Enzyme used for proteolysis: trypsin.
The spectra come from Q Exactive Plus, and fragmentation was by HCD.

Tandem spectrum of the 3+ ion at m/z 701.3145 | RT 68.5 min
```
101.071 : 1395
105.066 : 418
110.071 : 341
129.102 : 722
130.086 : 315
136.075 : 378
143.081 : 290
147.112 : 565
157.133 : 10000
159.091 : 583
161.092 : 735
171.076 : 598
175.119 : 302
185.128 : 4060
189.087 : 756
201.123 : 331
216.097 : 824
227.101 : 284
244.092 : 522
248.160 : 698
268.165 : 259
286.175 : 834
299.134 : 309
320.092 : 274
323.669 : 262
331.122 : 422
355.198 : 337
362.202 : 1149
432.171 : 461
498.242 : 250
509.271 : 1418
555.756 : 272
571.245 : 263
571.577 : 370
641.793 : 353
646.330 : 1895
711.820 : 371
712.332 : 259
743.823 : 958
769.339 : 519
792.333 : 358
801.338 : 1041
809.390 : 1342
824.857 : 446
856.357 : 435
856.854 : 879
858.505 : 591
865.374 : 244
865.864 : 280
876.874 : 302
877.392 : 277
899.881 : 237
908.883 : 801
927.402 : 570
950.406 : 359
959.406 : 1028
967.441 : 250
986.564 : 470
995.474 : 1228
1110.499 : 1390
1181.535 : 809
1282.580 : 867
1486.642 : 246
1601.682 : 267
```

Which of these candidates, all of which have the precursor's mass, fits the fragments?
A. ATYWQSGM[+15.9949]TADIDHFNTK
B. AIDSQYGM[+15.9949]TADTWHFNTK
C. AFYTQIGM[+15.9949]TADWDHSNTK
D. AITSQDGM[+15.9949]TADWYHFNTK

The answer is AITSQDGM[+15.9949]TADWYHFNTK, option D. b and y ions matched to peaks: 6 for A, 8 for B, 3 for C and 22 for D.

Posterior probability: 0.99
Ion assignments: imm Q at 101.071, imm H at 110.071, y1-H2O at 129.102, y1-NH3 at 130.086, imm Y at 136.075, y1 at 147.112, a2 at 157.133, imm W at 159.091, internal TS-CO at 161.092, internal TS-H2O at 171.076, b2 at 185.128, internal TS at 189.087, internal SQ at 216.097, internal QD at 244.092, y2 at 248.160, b3-H2O at 268.165, b3 at 286.175, internal DGM[+15.9949] at 320.092, y5++ at 323.669, internal SQD at 331.122, b4-H2O at 355.198, y3 at 362.202, internal TSQD at 432.171, y7++ at 498.242, y4 at 509.271, y8++ at 555.756, y10++ at 641.793, y5 at 646.330, y12-CH4SO++ at 711.820, y12++ at 743.823, y13-CH4SO++ at 769.339, y13-H2O++ at 792.333, y13++ at 801.338, y6 at 809.390, y14-H2O++ at 856.357, y14-NH3++ at 856.854, y14++ at 865.374, y15-H2O++ at 899.881, y15++ at 908.883, y16-CH4SO++ at 927.402, y16-H2O++ at 950.406, y16++ at 959.406, y7 at 995.474, y8 at 1110.499, y9 at 1181.535, y10 at 1282.580, y12 at 1486.642